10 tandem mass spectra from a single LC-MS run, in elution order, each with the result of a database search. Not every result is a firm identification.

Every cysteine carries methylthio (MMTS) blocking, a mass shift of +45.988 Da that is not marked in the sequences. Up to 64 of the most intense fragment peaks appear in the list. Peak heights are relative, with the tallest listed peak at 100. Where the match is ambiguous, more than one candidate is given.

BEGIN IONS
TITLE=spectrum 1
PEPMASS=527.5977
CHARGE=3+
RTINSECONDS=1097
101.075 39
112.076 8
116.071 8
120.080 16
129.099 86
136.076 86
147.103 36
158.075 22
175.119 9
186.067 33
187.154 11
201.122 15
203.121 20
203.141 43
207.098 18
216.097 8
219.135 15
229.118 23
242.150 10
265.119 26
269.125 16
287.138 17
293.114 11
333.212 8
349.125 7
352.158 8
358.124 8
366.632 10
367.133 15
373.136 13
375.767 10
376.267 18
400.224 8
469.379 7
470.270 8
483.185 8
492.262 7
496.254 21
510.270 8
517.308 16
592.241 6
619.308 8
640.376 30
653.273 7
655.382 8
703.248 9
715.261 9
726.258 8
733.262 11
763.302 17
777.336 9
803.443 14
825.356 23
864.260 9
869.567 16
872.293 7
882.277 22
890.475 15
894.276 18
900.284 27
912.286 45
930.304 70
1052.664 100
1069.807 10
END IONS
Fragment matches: 136.076 = Y immonium, 333.212 = y3, 470.270 = y4, 510.270 = y9++, 640.376 = y6, 777.336 = b7, 803.443 = y7, 890.475 = y8
Candidate: MKETAESYLGHSVK selected as M+1, moderate

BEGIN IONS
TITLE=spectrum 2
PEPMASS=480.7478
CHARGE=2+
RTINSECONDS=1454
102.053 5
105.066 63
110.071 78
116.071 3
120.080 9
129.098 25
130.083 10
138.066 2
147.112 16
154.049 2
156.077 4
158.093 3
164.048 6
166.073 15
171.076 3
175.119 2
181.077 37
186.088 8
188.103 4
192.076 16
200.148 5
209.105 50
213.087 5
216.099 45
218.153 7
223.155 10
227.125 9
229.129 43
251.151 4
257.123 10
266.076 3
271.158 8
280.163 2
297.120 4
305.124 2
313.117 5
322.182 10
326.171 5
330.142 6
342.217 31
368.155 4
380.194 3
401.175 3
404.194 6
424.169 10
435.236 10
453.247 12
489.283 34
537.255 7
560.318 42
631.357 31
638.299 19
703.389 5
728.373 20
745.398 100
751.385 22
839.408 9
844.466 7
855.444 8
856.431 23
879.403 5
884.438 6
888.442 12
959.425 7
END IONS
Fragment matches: 110.071 = H immonium, 147.112 = y1, 209.105 = b2, 218.153 = y2, 322.182 = b3, 424.169 = y4, 537.255 = y5, 638.299 = y6, 751.385 = y7, 888.442 = y8
Candidate: AHITLGCAK selected as M+1, very strong

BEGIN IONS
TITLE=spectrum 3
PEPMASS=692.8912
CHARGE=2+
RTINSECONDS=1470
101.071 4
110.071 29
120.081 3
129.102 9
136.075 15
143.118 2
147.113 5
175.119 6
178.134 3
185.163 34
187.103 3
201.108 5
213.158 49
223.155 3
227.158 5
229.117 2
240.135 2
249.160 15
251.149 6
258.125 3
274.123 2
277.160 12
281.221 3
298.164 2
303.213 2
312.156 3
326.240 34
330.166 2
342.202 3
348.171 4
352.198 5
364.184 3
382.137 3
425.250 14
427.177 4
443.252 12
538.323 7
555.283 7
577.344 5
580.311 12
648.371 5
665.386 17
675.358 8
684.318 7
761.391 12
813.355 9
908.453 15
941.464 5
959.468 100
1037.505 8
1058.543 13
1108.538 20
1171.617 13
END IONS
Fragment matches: 129.102 = y1-H2O, 147.113 = y1, 185.163 = a2, 213.158 = b2, 326.240 = b3, 684.318 = internal PEAEKE, 941.464 = y8-H2O, 959.468 = y8, 1058.543 = y9, 1171.617 = y10
Candidate: VILVPEAEKEEK selected as M+1, moderate

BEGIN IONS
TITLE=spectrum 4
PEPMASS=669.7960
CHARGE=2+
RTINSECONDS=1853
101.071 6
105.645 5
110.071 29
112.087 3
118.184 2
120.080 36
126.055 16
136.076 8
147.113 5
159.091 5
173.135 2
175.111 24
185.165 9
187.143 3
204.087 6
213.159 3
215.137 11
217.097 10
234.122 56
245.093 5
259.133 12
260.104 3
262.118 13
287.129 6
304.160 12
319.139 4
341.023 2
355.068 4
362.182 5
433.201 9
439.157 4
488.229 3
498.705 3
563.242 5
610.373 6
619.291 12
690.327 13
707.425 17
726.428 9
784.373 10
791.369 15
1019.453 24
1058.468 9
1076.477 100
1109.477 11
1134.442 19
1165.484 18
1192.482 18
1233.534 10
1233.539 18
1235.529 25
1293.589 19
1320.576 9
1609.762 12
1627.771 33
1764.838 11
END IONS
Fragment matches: 112.087 = R-NH3 immonium, 120.080 = F immonium, 159.091 = W immonium, 234.122 = a2, 245.093 = b2-NH3, 262.118 = b2, 304.160 = y2, 319.139 = b3, 433.201 = y3, 619.291 = y4, 690.327 = y5, 791.369 = y6, 1019.453 = y9, 1058.468 = y10-H2O, 1076.477 = y10
Candidate: NFGGGNTAWEER selected as M+1, very strong

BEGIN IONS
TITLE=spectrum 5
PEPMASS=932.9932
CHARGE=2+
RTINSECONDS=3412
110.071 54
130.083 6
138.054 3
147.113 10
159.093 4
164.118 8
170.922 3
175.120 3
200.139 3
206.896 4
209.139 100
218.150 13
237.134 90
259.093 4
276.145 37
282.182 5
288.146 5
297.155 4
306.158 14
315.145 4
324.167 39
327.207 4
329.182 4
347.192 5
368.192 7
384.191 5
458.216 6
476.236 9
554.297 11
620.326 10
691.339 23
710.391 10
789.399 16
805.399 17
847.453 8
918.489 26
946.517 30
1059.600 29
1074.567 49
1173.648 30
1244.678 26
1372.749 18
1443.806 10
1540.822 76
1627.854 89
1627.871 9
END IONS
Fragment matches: 110.071 = H immonium, 147.113 = y1, 200.139 = y2-H2O, 209.139 = a2, 218.150 = y2, 237.134 = b2, 259.093 = internal EE, 297.155 = internal PAGA, 306.158 = b3-H2O, 324.167 = b3, 327.207 = internal AVGV, 329.182 = y3-H2O, 347.192 = y3, 368.192 = internal PAGAA, 458.216 = y4-H2O, 476.236 = y4, 620.326 = b7, 691.339 = b8, 805.399 = y7, 847.453 = b10, 918.489 = y8, 946.517 = b11, 1059.600 = b12, 1074.567 = y10, 1173.648 = y11, 1244.678 = y12, 1372.749 = y14, 1540.822 = y16, 1627.854 = y17
Candidate: HVSPAGAAVGVLLSEEEAK selected as M+1, very strong

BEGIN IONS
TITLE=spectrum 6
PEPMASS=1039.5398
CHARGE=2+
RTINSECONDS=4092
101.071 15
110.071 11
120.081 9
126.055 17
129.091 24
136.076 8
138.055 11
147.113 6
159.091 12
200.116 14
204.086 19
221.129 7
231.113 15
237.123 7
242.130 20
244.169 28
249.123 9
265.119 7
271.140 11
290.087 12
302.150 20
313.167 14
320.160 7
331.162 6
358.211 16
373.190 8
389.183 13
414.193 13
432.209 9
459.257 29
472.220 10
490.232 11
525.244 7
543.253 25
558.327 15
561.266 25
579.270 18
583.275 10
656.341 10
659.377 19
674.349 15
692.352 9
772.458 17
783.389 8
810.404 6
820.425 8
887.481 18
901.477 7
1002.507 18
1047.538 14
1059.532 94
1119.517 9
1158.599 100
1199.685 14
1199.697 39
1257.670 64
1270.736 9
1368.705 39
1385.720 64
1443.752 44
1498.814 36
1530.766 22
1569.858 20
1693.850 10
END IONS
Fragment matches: 101.071 = Q immonium, 120.081 = F immonium, 147.113 = y1, 221.129 = a2, 231.113 = b2-H2O, 244.169 = y2, 249.123 = b2, 302.150 = b3-H2O, 320.160 = b3, 331.162 = internal ASTA, 358.211 = y3, 389.183 = b4-H2O, 459.257 = y4, 490.232 = b5-H2O, 558.327 = y5, 561.266 = b6-H2O, 579.270 = b6, 659.377 = y6, 674.349 = b7-H2O, 692.352 = b7, 772.458 = y7, 820.425 = b8, 887.481 = y8, 901.477 = b9-H2O, 1002.507 = y9, 1059.532 = y10, 1158.599 = y11, 1257.670 = y12, 1368.705 = y13-NH3, 1385.720 = y13, 1498.814 = y14, 1569.858 = y15
Candidate: FTASTAIQVVGDDLTVTNPK selected as M+1, very strong

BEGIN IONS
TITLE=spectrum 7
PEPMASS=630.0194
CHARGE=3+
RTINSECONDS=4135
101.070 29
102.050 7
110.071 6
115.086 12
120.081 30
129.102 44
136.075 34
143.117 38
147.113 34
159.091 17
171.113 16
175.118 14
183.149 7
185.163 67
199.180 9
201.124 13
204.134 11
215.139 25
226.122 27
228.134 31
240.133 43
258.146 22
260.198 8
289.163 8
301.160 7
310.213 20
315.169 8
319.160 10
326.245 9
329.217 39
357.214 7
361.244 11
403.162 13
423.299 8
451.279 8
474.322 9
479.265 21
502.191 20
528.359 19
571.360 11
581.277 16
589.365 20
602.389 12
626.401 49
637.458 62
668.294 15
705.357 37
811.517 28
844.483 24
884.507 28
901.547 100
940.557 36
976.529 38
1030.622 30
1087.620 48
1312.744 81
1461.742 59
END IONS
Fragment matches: 101.070 = Q immonium, 120.081 = F immonium, 175.118 = y1, 185.163 = a2, 315.169 = internal EGK, 326.245 = b3, 626.401 = y5, 811.517 = y7, 940.557 = y8, 1087.620 = y9, 1312.744 = y11, 1461.742 = y12
Candidate: VIIVCPQFEGKPLLQR selected as M+2, very strong

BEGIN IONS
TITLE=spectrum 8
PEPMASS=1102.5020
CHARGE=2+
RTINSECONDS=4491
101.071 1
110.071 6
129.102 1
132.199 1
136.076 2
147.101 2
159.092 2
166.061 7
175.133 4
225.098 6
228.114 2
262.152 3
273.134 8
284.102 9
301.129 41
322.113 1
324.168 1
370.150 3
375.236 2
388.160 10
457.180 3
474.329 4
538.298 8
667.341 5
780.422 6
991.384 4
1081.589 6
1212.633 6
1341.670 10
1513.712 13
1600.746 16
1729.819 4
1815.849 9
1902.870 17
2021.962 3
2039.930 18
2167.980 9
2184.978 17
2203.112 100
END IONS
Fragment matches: 101.071 = Q immonium, 110.071 = H immonium, 136.076 = Y immonium, 225.098 = internal HS, 262.152 = y2, 273.134 = a2, 301.129 = b2, 370.150 = b3-H2O, 375.236 = y3, 388.160 = b3, 457.180 = b4-H2O, 538.298 = y4, 667.341 = y5, 780.422 = y6, 991.384 = b9, 1081.589 = y9, 1212.633 = y10, 1341.670 = y11, 1513.712 = y13, 1600.746 = y14, 1815.849 = y16, 1902.870 = y17, 2039.930 = y18
Candidate: YHSSQSGDEMTSLLEYISR selected as M+1, very strong

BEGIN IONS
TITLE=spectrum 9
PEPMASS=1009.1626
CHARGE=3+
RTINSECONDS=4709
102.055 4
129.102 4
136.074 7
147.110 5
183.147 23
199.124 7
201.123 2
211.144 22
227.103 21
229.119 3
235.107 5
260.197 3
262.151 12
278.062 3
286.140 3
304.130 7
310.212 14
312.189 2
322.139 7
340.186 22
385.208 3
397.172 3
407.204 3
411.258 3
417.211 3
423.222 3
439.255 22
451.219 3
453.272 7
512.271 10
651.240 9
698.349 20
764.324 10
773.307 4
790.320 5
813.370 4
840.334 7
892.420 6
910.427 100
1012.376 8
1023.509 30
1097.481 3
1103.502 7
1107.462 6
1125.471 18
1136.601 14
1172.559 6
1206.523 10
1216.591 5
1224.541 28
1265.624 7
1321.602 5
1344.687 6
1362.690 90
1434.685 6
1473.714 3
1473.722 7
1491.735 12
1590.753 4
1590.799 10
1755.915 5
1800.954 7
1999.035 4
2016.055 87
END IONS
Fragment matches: 102.055 = E immonium, 129.102 = y1-H2O, 136.074 = Y immonium, 147.110 = y1, 183.147 = internal PI-CO, 201.123 = internal SI, 211.144 = internal PI, 227.103 = internal EP, 229.119 = internal VE, 235.107 = b2, 260.197 = y2, 278.062 = internal CQ, 286.140 = internal N(deam)GI, 304.130 = b3-H2O, 310.212 = internal IVP, 322.139 = b3, 340.186 = internal PEI, 385.208 = internal N(deam)GIV, 417.211 = b4-H2O, 439.255 = internal PIVE, 453.272 = internal PEIL, 651.240 = internal PDGEHD, 698.349 = y6, 813.370 = y7, 840.334 = b7, 892.420 = y8-H2O, 910.427 = y8, 1012.376 = b9, 1023.509 = y9, 1097.481 = a10, 1107.462 = b10-H2O, 1125.471 = b10, 1136.601 = y10, 1206.523 = b11-H2O, 1224.541 = b11, 1265.624 = y11, 1321.602 = b12, 1344.687 = y12-H2O, 1362.690 = y12, 1434.685 = b13, 1473.722 = y13-H2O, 1491.735 = y13, 1590.799 = y14, 1800.954 = y16
Candidate: YASICQQN(deam)GIVPIVEPEILPDGEHDLK selected as M+1, strong

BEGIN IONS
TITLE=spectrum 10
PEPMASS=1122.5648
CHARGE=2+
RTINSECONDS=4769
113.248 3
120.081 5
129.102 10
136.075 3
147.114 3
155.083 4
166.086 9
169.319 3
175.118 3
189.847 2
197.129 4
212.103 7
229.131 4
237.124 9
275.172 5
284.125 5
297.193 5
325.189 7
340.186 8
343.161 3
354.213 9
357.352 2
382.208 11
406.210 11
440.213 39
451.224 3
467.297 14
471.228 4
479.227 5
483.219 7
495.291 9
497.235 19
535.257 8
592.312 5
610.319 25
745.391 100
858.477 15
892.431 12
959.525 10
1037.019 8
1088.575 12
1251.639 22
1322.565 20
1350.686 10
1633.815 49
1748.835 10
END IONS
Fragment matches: 129.102 = y1-H2O, 136.075 = Y immonium, 147.114 = y1, 155.083 = internal GP, 212.103 = internal GPG, 275.172 = y2, 284.125 = internal DPA, 297.193 = a4, 325.189 = b4, 340.186 = internal PLE, 343.161 = internal GGLD, 354.213 = a5, 382.208 = b5, 406.210 = y3, 440.213 = internal PGGLD, 467.297 = a6, 471.228 = internal PLEM, 495.291 = b6, 535.257 = y4, 592.312 = b7-H2O, 610.319 = b7, 745.391 = y6, 858.477 = y7, 959.525 = y8, 1037.019 = y19++, 1088.575 = y9, 1251.639 = y10, 1350.686 = y11, 1633.815 = y14, 1748.835 = y15
Candidate: LGPGGLDPADVYETLPLEMQK selected as M+1, very strong

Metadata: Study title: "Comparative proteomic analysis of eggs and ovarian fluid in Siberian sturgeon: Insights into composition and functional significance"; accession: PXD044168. Origin (species): Acipenser baerii. Comparative proteomic study of eggs and ovarian fluid collected from the same five hormonally stimulated Siberian sturgeon females in the spawning season. The aim was to characterise the protein composition of both materials and identify differentially abundant proteins and their functions. Protease: trypsin. Measurements were performed with Orbitrap Exploris 480 as the instrument.